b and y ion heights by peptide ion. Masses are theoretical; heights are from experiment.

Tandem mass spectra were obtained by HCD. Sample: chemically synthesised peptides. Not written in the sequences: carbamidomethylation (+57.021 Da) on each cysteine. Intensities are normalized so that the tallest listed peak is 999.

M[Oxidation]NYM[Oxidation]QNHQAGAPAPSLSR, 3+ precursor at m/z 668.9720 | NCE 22
262.086 160 b(2)
280.164 60 y(5)(2+)
364.208 589 y(7)(2+)
399.727 30 y(8)(2+)
425.149 90 b(3)
476.176 20 b(7)(2+)
527.786 20 y(11)(2+)
540.205 150 b(8)(2+)
559.320 230 y(5)
575.724 220 b(9)(2+)
596.315 60 y(12)(2+)
604.235 160 b(10)(2+)
630.357 50 y(6)
639.753 779 b(11)(2+)
653.337 80 y(13)(2+)
688.280 20 b(12)(2+)
700.243 20 b(5)
717.366 100 y(14)(2+)
723.798 80 b(13)(2+)
727.410 999 y(7)
790.884 220 y(15)(2+)
798.447 50 y(8)
814.286 10 b(6)
855.468 190 y(9)
872.415 260 y(16)(2+)
926.505 110 y(10)
929.437 80 y(17)(2+)
951.345 20 b(7)
1278.499 100 b(11)

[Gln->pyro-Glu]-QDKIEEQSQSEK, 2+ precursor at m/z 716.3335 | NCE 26
147.113 170 y(1)
276.155 80 y(2)
355.161 180 b(3)
363.187 200 y(3)
468.245 619 b(4)
491.246 70 y(4)
539.257 30 y(9)(2+)
578.278 300 y(5)
578.759 20 b(10)(2+)
597.288 270 b(5)
603.304 210 y(10)(2+)
706.337 300 y(6)
726.330 170 b(6)
835.379 460 y(7)
854.389 90 b(7)
941.421 40 b(8)
964.422 999 y(8)
1069.480 60 b(9)
1077.506 310 y(9)
1156.512 40 b(10)
1285.554 80 b(11)

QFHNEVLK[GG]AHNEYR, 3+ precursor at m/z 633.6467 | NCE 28
175.119 313 y(1)
338.182 493 y(2)
359.667 217 y(5)(2+)
395.186 217 y(6)(2+)
413.193 132 b(3)
516.255 241 y(7)(2+)
572.797 241 y(8)(2+)
581.268 421 y(4)
591.307 241 b(9)(2+)
686.852 277 y(10)(2+)
718.327 457 y(5)
743.873 843 y(11)(2+)
781.379 132 b(12)(2+)
789.364 481 y(6)
812.403 999 y(12)(2+)
868.431 132 b(7)
1031.502 181 y(7)

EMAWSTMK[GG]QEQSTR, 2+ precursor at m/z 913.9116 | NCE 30
175.119 80 y(1)
261.090 270 b(2)
276.167 60 y(2)
332.127 420 b(3)
363.199 210 y(3)
491.257 220 y(4)
495.752 50 y(7)(2+)
518.207 100 b(4)
561.272 40 y(8)(2+)
605.239 60 b(5)
611.796 80 y(9)(2+)
620.300 280 y(5)
655.312 160 y(10)(2+)
706.286 30 b(6)
748.358 769 y(6)
783.870 150 y(12)(2+)
849.390 40 y(13)(2+)
990.496 519 y(7)
1079.465 40 b(8)
1121.537 450 y(8)
1207.523 30 b(9)
1222.584 579 y(9)
1309.616 999 y(10)
1495.696 160 y(11)
1566.733 50 y(12)

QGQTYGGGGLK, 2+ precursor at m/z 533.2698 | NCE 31
147.113 120 y(1)
186.087 130 b(2)
260.197 40 y(2)
314.146 70 b(3)
317.218 40 y(3)
326.177 30 y(7)(2+)
374.240 50 y(4)
376.701 10 y(8)(2+)
431.261 120 y(5)
440.730 20 y(9)(2+)
488.283 999 y(6)
651.346 529 y(7)
752.394 480 y(8)
880.452 110 y(9)
919.427 10 b(10)
937.474 110 y(10)

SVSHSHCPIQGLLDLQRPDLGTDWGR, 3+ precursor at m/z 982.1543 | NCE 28
175.119 200 y(1)
411.199 200 b(4)
418.220 999 y(3)
498.231 400 b(5)
635.290 100 b(6)
707.365 400 y(12)(2+)
795.320 300 b(7)
804.400 400 y(7)
1016.480 100 y(9)
1071.031 200 b(19)(2+)
1075.571 599 y(19)(2+)
1155.587 300 y(20)(2+)
1156.084 699 b(21)(2+)
1264.122 200 b(23)(2+)
1267.632 100 y(22)(2+)

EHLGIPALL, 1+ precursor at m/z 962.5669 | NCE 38
245.186 80 y(2)
267.109 999 b(2)
380.193 509 b(3)
413.276 80 y(4)
437.214 589 b(4)
550.298 110 b(5)
718.388 20 b(7)

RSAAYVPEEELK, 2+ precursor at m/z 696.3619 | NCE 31
147.113 390 y(1)
244.140 10 b(2)
260.197 460 y(2)
373.203 10 b(7)(2+)
386.215 30 b(4)
389.239 100 y(3)
437.725 10 b(8)(2+)
502.246 40 b(9)(2+)
518.282 140 y(4)
549.278 160 b(5)
647.325 20 y(5)
648.346 999 b(6)
744.377 370 y(6)
745.399 180 b(7)
843.446 40 y(7)
874.442 250 b(8)
1003.484 280 b(9)
1132.527 679 b(10)
1245.611 190 b(11)

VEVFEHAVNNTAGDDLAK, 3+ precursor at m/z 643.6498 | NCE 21
147.113 23 y(1)
218.150 23 y(2)
229.118 674 b(2)
328.187 105 b(3)
331.234 23 y(3)
345.177 12 y(7)(2+)
395.701 35 y(8)(2+)
406.701 46 b(7)(2+)
446.261 23 y(4)
452.722 23 y(9)(2+)
456.235 46 b(8)(2+)
509.744 81 y(10)(2+)
513.256 116 b(9)(2+)
561.288 23 y(5)
570.278 174 b(10)(2+)
604.298 12 b(5)
618.309 546 y(6)
620.801 465 b(11)(2+)
656.320 70 b(12)(2+)
663.326 58 y(13)(2+)
689.346 767 y(7)
727.847 58 y(14)(2+)
741.357 12 b(6)
790.394 151 y(8)
801.381 349 y(15)(2+)
812.394 81 b(7)
850.916 999 y(16)(2+)
904.437 70 y(9)
911.462 151 b(8)
915.437 186 y(17)(2+)
1018.480 81 y(10)
1025.505 70 b(9)
1117.548 12 y(11)
1139.548 35 b(10)

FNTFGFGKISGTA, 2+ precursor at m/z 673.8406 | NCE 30
191.103 130 y(2)
248.124 50 y(3)
262.119 919 b(2)
363.166 450 b(3)
448.240 50 y(5)
510.235 50 b(4)
576.335 80 y(6)
633.357 460 y(7)
780.425 250 y(8)
837.446 999 y(9)
984.515 470 y(10)
1012.525 100 b(9)
1085.563 380 y(11)
1099.557 60 b(10)

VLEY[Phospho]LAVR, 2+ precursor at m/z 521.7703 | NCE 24
175.119 60 y(1)
213.160 410 b(2)
274.187 60 y(2)
342.202 50 b(3)
345.224 60 y(3)
415.694 110 y(6)(2+)
458.309 80 y(4)
472.236 539 y(7)(2+)
585.232 40 b(4)
698.316 10 b(5)
701.338 210 y(5)
769.353 30 b(6)
830.381 999 y(6)
868.422 10 b(7)
943.465 140 y(7)

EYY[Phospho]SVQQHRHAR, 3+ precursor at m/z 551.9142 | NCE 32
175.119 70 y(1)
246.156 20 y(2)
270.162 50 y(4)(2+)
293.113 10 b(2)
338.691 120 y(5)(2+)
383.215 60 y(3)
402.720 210 y(6)(2+)
466.750 529 y(7)(2+)
516.284 330 y(8)(2+)
539.316 20 y(4)
559.800 999 y(9)(2+)
676.375 10 y(5)
681.315 769 y(10)(2+)
762.846 70 y(11)(2+)

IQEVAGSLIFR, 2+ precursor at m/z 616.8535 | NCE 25
175.119 20 y(1)
242.150 539 b(2)
322.187 50 y(2)
371.193 310 b(3)
435.271 40 y(3)
470.261 120 b(4)
496.282 10 y(9)(2+)
541.298 70 b(5)
548.355 40 y(4)
560.311 110 y(10)(2+)
598.320 10 b(6)
635.388 60 y(5)
692.409 370 y(6)
763.446 549 y(7)
798.436 10 b(8)
862.515 320 y(8)
991.557 999 y(9)
1119.616 20 y(10)

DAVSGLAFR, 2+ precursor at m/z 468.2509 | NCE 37
175.119 210 y(1)
187.071 539 b(2)
286.140 60 b(3)
322.187 60 y(2)
393.224 120 y(3)
506.309 60 y(4)
563.330 320 y(5)
650.362 999 y(6)
749.430 160 y(7)